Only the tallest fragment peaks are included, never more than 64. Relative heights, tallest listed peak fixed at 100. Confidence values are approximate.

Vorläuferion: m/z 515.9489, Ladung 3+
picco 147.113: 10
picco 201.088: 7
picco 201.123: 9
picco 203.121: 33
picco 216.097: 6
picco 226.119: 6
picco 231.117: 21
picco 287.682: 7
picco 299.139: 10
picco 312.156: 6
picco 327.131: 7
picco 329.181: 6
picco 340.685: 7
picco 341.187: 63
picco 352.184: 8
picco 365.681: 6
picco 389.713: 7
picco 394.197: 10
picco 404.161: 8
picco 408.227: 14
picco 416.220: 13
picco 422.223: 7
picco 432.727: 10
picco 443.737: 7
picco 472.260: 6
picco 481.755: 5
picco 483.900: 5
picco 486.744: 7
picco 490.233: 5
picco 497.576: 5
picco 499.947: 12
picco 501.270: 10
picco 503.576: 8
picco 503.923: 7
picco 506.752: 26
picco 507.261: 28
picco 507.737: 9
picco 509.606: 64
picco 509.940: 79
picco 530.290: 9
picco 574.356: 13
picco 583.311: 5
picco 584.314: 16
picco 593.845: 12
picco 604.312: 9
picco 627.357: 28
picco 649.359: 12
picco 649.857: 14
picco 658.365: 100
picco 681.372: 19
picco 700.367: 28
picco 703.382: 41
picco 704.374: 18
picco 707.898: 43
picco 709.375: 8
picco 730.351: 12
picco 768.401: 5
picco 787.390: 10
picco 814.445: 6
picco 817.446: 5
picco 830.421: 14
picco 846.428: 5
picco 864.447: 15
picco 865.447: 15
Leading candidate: MVEKQNIEAKVEK (prob. 99%)
Modifications: none | Calculated monoisotopic mass: 1544.8232 Da | Backbone bonds with an ion: 7 of 12 | Order not shown by the fragments: K4-N6, A9-E12
Fragment matches: 658.365 is y11^2 | 509.940 is p-H2O^3 | 707.898 is y12^2 | 203.121 is a2 | 700.367 is b12^2 | 231.117 is b2 | 649.857 is y11-NH3^2 | 574.356 is y5 | 730.351 is b6 | 593.845 is y10^2 | 649.359 is y11-H2O^2 | 147.113 is y1 | 486.744 is b8^2 | 287.682 is y5^2 | 422.223 is b7^2 | 365.681 is b6^2 | 329.181 is int EAK

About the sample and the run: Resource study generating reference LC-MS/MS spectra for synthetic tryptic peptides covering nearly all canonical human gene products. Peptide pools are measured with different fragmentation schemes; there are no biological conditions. The sample: run type: standard. Note that fragmentation was by HCD. Sample: chemically synthesised peptides.